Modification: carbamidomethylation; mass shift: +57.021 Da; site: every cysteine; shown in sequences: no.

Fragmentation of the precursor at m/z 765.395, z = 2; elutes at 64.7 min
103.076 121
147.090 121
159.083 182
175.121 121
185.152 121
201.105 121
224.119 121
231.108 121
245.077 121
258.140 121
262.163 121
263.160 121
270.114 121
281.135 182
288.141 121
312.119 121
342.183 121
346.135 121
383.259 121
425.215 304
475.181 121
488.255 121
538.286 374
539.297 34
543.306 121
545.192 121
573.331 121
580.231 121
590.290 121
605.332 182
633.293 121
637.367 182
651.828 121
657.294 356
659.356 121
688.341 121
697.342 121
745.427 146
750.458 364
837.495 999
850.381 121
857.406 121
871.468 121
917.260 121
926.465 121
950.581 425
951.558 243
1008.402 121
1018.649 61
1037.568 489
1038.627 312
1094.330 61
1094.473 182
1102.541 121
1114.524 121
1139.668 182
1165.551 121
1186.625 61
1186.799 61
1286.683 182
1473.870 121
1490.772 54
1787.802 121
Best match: EDFTSLSLVLYSR (prob. 0.99)
PTMs: none
Matched intensity: 26%
Backbone bonds with an ion: 7 of 12
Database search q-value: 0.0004
Order taken from the database: E1-D2, F3-S5, V9-L10, Y11-S12
Peak labels: {"y1": 175.121, "b2": 245.077, "y3": 425.215, "b4-H2O": 475.181, "b5": 580.231, "y5": 637.367, "y6": 750.458, "y7": 837.495, "y8": 950.581}

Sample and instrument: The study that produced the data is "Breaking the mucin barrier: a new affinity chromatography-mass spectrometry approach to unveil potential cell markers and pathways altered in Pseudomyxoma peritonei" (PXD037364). The study covers Homo sapiens and Trypanosoma cruzi cruzi. Protein digestion was performed with trypsin. What were the spectra measured on? TripleTOF 6600.